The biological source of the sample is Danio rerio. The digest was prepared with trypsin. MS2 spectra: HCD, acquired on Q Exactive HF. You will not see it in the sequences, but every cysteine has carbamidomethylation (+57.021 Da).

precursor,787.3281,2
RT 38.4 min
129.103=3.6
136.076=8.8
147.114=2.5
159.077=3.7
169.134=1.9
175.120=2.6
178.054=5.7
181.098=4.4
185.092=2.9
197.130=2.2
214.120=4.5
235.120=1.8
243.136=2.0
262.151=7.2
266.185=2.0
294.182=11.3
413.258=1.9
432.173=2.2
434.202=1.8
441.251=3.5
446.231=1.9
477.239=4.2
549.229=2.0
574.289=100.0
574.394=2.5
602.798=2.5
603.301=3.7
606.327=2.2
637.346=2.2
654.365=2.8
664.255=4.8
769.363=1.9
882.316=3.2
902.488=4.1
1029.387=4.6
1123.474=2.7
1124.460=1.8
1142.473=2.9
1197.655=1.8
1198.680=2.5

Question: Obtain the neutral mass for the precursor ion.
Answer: Neutral mass = 2 × (m/z − 1.00728) = 1572.642 Da.

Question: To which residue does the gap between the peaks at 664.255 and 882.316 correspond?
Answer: The separation is 218.061, consistent with tryptophan (W) with dioxidation at residue mass 218.069.

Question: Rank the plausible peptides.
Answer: SASGELFW(diox)DDGDSR, probable

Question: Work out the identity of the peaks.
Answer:
m/z 159.08: b2
m/z 175.12: y1
m/z 262.15: y2
m/z 432.17: b5
m/z 434.20: y4
m/z 549.23: y5
m/z 664.26: y6
m/z 882.32: y7
m/z 1029.39: y8
m/z 1124.46: y9-18
m/z 1142.47: y9

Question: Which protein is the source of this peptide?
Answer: Sucrase-isomaltase, intestinal (si, A0AC58HWA7), residues 812 to 825.

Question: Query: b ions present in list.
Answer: b2 and b5.

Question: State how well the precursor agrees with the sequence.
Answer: By calculation the m/z is 787.3237, which means an error of +5.6 ppm.